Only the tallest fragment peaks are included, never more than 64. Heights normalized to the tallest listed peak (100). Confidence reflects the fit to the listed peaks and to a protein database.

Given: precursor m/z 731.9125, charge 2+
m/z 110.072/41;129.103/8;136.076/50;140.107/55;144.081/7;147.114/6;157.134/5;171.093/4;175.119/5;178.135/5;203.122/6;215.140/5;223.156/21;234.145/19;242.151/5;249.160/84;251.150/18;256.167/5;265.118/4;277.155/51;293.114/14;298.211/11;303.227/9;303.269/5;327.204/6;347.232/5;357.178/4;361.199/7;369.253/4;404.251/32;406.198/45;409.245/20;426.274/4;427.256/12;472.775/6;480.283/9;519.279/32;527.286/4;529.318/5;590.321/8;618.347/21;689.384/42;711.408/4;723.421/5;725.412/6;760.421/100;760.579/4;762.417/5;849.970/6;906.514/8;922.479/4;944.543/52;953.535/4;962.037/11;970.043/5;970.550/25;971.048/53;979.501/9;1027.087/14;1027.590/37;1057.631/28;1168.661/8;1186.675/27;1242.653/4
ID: LYELK[+56.0262]AAVDGLSK
Assignment confidence: 90%
Next best: none found
Precursor error: +1.7 ppm
Bond coverage: 11 of 12
Precursor neutral mass: 1461.810 Da
Order not fixed by the main ion series: L1-Y2
Interpreted peaks:
760.421: y8
249.160: a2
944.543: b8
277.155: b2
136.076: immonium Y
406.198: b3
689.384: y7
404.251: y4
519.279: b4
1057.631: y10
1186.675: y11
618.347: y6
409.245: int. ELK[+56.0262]-H2O
234.145: y2
293.114: int. YE
427.256: int. ELK[+56.0262]
298.211: int. LK[+56.0262]
129.103: y1-H2O
590.321: int. YELK[+56.0262]
1168.661: y11-H2O
147.114: y1
472.775: b8(2+)
327.204: int. K[+56.0262]AA
529.318: y10(2+)
256.167: int. K[+56.0262]A
242.151: int. AAV
347.232: y3
357.178: int. AAVD
265.118: int. YE-CO
369.253: int. LK[+56.0262]A
426.274: int. K[+56.0262]AAV

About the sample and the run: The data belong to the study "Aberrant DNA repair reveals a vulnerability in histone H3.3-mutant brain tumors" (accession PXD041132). The sample under study is from Homo sapiens. The study asks how pediatric glioma histone H3.3 mutations (K27M, G34R, G34V) affect histone modifications alongside aberrant DNA repair. U2OS cells expressing SNAP-tagged wild-type or mutant H3.3 were extracted, and histone bands were profiled for post-translational modifications by label-free LC-MS/MS, with solvent blanks included. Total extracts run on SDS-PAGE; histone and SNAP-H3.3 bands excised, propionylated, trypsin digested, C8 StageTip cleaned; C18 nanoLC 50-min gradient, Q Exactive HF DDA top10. Conditions of this sample: strain: U2OS; material: cells (histone gel bands from total extract). Enzyme: trypsin. Peptides were fragmented with HCD and the spectra were recorded on Q Exactive HF.